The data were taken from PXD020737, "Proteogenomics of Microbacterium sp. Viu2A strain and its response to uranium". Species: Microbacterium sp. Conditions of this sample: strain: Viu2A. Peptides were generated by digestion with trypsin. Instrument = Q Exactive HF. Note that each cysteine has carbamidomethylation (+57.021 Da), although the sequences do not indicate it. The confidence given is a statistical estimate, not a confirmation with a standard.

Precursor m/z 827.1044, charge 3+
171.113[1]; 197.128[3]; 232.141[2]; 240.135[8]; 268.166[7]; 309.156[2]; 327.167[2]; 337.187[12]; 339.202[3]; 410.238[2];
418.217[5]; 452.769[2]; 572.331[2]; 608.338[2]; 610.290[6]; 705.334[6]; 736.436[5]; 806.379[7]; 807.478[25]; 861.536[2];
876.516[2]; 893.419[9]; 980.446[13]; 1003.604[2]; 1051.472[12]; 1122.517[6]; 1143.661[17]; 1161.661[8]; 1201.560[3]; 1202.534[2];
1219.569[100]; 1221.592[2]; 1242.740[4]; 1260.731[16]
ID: KAPTPAAVAPVASVPAASSTSAEWGR, probability 0.99
Elemental formula: C109H175N31O35
Monoisotopic mass: 2478.2867 Da
Intensity explained: 93%
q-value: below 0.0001
Residues the ladder does not order: K1-V8, A12-S13, S21-E23, G25-R26
Ion assignments:
| m/z | ion |
|---|---|
| 232.141 | y2 |
| 418.217 | y3 |
| 705.334 | y6 |
| 806.379 | y7 |
| 893.419 | y8 |
| 980.446 | y9 |
| 1051.472 | y10 |
| 1122.517 | y11 |
| 1219.569 | y12 |
| 610.290 | y12(2+) |
| 736.436 | b8 |
| 807.478 | b9 |
| 452.769 | b10(2+) |
| 1003.604 | b11 |
| 1161.661 | b13 |
| 1260.731 | b14 |
| 1201.560 | y12-H2O |
| 1202.534 | y12-NH3 |
| 1143.661 | b13-H2O |
| 572.331 | b13-H2O(2+) |
| 1242.740 | b14-H2O |
| 171.113 | int(AV) |
| 197.128 | int(PV) |
| 240.135 | int(PAA) |
| 268.166 | int(VAP) |
| 327.167 | int(PAAS) |
| 339.202 | int(PAAV) |
| 410.238 | int(PAAVA) |